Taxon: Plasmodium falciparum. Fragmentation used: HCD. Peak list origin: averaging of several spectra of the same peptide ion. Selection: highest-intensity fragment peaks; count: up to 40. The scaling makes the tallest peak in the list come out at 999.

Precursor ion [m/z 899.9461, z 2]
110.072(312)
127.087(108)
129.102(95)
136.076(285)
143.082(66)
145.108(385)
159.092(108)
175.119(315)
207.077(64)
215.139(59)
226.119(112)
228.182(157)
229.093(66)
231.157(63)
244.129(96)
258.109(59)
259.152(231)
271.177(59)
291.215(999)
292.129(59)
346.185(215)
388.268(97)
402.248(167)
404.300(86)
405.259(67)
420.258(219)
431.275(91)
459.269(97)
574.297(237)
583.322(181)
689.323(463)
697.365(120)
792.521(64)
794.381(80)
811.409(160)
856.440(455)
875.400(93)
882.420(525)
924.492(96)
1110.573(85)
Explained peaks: 136.076 imm(Y), 145.108 tag ion, 159.092 imm(W), 229.093 internal-NN, 231.157 a1, 259.152 b1, 291.215 y1, 346.185 b2, 402.248 y2-H2O, 420.258 y2, 431.275 a3, 459.269 b3, 574.297 b4, 583.322 y3, 689.323 b5, 697.365 y4, 794.381 y5-NH3, 811.409 y5, 875.400 b6, 924.492 y6, 1110.573 y7
First choice: [+144.1021]-NSIDDWLNNYEK[+144.1021], very high
Formula: C74[13C]6H119N19[15N]2O26 | Cleavages seen: 11 of 11 | Order taken from the database: none